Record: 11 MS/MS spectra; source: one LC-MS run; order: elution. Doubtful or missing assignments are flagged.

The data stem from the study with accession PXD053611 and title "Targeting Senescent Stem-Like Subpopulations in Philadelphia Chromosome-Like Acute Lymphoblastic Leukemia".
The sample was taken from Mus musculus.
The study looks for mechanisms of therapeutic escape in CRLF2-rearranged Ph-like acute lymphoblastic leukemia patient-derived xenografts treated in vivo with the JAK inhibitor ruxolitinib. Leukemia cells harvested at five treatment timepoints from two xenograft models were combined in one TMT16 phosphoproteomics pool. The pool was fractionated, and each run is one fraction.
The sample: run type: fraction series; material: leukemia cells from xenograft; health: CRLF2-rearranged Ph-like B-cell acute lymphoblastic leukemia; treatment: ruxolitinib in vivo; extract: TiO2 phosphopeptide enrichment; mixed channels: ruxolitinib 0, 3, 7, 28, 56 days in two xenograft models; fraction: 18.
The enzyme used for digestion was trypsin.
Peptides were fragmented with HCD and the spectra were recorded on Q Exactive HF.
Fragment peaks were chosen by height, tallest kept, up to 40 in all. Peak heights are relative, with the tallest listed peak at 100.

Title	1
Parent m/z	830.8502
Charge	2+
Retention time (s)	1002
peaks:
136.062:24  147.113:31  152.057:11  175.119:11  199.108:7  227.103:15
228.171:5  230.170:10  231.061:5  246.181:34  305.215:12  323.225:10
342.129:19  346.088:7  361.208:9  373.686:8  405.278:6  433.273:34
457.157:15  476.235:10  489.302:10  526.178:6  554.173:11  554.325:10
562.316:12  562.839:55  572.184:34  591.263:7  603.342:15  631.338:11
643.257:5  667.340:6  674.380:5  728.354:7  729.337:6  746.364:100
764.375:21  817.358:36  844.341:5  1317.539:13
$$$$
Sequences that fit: unknown
Observed mass: 1659.686 Da

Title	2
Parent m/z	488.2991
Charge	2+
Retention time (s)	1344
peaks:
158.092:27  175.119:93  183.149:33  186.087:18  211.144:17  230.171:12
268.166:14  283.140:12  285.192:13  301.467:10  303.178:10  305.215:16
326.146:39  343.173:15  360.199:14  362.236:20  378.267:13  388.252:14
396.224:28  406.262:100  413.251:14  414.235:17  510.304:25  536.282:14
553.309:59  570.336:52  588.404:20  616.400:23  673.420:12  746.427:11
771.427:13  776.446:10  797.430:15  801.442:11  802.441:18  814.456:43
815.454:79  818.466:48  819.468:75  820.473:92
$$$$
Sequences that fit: no reliable match
Observed mass: 974.584 Da

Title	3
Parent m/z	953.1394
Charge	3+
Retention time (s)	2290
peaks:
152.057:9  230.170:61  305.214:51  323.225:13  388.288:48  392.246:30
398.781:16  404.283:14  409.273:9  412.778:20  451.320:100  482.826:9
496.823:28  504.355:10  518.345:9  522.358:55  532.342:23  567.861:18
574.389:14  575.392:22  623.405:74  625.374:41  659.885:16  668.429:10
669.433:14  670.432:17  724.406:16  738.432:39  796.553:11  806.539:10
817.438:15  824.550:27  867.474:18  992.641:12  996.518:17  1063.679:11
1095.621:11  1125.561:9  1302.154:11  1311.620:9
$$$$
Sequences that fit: not identified
Observed mass: 2856.396 Da

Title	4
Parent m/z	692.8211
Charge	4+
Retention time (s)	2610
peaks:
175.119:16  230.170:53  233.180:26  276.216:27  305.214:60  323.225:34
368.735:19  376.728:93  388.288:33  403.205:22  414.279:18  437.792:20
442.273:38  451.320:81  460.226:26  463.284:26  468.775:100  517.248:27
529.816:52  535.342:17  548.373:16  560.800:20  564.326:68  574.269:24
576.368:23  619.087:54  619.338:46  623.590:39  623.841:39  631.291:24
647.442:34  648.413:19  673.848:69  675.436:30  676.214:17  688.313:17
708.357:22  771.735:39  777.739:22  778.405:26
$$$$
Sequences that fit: not identified
Observed mass: 2767.255 Da

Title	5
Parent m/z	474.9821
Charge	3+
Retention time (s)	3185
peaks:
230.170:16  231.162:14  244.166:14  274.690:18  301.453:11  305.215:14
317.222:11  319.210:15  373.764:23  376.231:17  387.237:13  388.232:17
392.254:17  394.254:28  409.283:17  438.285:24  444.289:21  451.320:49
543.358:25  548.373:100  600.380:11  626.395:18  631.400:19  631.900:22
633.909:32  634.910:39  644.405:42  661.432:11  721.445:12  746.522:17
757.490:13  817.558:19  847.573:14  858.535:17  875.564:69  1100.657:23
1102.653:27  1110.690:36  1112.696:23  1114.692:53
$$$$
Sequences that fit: not identified
Observed mass: 1421.924 Da

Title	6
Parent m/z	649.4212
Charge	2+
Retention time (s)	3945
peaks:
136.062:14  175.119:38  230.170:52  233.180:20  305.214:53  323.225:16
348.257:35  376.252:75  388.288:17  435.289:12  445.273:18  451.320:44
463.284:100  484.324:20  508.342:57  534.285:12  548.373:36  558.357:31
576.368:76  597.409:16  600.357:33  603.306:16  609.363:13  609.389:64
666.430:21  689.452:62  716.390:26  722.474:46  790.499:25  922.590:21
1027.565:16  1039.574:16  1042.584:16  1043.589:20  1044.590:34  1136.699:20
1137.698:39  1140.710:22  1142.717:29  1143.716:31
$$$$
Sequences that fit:
  (+304.21)-ASILTGK(+304.21), probability 0.90
Calculated mass: 1296.8262 Da
Precursor mass error: +1.2 ppm
Intensity explained: 58%
Bond coverage: 6 of 6
Observed mass: 1296.828 Da
Stretches of unproven order: none
Peak assignments:
305.214 → cleaved tag
348.257 → a1
376.252 → b1
435.289 → a2
445.273 → b2-H2O
451.320 → y1
463.284 → b2
508.342 → y2
548.373 → a3
558.357 → b3-H2O
576.368 → b3
609.389 → y3
689.452 → b4
722.474 → y4
790.499 → b5
922.590 → y6

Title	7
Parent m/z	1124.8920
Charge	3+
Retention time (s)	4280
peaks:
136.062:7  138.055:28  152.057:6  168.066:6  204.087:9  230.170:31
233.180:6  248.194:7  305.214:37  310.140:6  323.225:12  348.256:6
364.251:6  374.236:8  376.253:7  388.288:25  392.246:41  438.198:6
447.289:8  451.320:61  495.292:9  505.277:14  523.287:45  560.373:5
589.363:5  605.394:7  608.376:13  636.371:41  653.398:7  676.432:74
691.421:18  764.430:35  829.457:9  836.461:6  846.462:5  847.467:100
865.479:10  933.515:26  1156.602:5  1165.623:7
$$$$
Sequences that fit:
  (+304.21)-SMLQT(+79.97)PPDQNLSGSK(+304.21)S(+79.97)PC(+57.02)PQK(+304.21), probability 0.50
  (+304.21)-SMLQTPPDQNLS(+79.97)GSK(+304.21)S(+79.97)PC(+57.02)PQK(+304.21), probability 0.15
  (+304.21)-SMLQT(+79.97)PPDQNLSGS(+79.97)K(+304.21)SPC(+57.02)PQK(+304.21), probability 0.10
  (+304.21)-SMLQT(+79.97)PPDQNLS(+79.97)GSK(+304.21)SPC(+57.02)PQK(+304.21), probability 0.10
The site of the modification is ambiguous.
Observed mass: 3371.654 Da
Peak assignments, taking the likeliest candidate:
305.214 → cleaved tag
310.140 → PPD internal
364.251 → a1
392.246 → b1
438.198 → PPDQ internal
451.320 → y1
495.292 → a2
505.277 → b2-H2O
523.287 → b2
608.376 → a3
636.371 → b3
676.432 → y3
764.430 → b4
836.461 → y4
847.467 → b5-H3PO4
933.515 → y5
1156.602 → b8-H3PO4
1165.623 → y16-H3PO4++

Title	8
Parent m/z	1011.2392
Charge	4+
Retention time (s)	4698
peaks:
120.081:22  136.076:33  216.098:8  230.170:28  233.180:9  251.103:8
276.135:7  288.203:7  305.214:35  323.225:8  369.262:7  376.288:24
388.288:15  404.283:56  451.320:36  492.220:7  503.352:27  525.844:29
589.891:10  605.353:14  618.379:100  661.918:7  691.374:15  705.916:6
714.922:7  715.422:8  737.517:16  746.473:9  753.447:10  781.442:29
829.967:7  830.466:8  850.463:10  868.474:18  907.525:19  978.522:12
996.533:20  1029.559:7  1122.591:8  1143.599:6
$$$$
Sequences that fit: not identified
Observed mass: 4040.928 Da

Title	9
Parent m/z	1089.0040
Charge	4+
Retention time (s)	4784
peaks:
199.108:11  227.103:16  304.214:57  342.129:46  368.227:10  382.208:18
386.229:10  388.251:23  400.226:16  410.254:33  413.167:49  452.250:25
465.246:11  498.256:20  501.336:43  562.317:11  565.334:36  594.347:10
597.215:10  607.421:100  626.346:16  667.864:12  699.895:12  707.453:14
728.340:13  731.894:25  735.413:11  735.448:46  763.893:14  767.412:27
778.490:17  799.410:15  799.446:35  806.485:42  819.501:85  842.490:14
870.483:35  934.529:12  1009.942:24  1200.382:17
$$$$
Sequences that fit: no peptide assigned
Observed mass: 4351.987 Da

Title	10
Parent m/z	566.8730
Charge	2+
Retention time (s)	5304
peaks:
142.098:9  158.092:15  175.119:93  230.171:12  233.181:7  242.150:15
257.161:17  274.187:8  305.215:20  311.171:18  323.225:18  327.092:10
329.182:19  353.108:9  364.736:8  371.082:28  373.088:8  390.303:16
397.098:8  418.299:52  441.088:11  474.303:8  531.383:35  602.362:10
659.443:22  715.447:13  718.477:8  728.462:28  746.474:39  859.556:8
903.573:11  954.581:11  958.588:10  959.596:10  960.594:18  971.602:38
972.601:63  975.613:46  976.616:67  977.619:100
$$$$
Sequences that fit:
  (+304.21)-LIQSIVR, probability 0.90
Calculated mass: 1131.7300 Da
Precursor mass error: +1.2 ppm
Intensity explained: 45%
Bond coverage: 6 of 6
Observed mass: 1131.731 Da
Stretches of unproven order: none
Peak assignments:
158.092 → y1-NH3
175.119 → y1
257.161 → y2-NH3
274.187 → y2
305.215 → cleaved tag
311.171 → IQS-H2O internal
329.182 → IQS internal
390.303 → a1
418.299 → b1
474.303 → y4
531.383 → b2
602.362 → y5
659.443 → b3
715.447 → y6
718.477 → a4
728.462 → b4-H2O
746.474 → b4
859.556 → b5

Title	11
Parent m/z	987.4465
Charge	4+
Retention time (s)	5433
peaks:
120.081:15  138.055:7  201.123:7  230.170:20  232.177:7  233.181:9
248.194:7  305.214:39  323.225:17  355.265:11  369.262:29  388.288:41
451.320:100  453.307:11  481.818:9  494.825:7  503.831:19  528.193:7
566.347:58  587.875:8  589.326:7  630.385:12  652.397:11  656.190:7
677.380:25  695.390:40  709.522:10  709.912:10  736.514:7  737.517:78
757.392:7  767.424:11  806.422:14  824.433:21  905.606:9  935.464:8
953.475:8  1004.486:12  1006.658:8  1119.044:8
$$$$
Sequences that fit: not identified
Observed mass: 3945.757 Da